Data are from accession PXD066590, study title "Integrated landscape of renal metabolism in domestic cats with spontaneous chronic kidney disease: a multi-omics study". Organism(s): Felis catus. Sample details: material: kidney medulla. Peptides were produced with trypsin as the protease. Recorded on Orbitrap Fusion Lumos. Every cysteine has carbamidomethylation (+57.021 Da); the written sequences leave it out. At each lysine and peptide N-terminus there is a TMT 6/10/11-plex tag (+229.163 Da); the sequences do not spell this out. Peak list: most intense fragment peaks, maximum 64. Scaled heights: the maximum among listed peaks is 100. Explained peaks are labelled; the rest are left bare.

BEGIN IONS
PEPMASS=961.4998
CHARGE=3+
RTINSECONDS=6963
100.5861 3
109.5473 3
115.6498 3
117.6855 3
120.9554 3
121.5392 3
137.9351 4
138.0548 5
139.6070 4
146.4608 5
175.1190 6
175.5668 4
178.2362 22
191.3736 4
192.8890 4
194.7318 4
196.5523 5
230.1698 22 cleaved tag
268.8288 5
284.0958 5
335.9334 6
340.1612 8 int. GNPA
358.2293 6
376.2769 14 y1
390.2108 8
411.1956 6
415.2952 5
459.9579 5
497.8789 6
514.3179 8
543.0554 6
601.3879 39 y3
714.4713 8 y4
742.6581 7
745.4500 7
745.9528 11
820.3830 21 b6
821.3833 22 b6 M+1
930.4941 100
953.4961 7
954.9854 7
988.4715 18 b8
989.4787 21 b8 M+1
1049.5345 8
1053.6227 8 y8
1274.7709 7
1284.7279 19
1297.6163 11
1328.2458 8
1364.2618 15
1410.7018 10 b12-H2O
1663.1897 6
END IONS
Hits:
1. CSATGNPAPTLEWTGGPGGQLPQK, probability 90%
PTMs: only the fixed ones
Molecular formula: C120[13C]8H202N32[15N]2O39S
Calculated mass: 2881.4798 Da
Precursor mass error: -0.8 ppm
Share of listed intensity explained: 34%
Backbone bonds with an ion: 6 of 23
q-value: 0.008
Protein: Heparan sulfate proteoglycan 2 (HSPG2, A0ABI8AJX6)
Residues: 1904-1927
Protein's organism: Felis catus
Order not shown by the fragments: C1-N6, P7-A8, P9-G16, P17-Q20, P22-Q23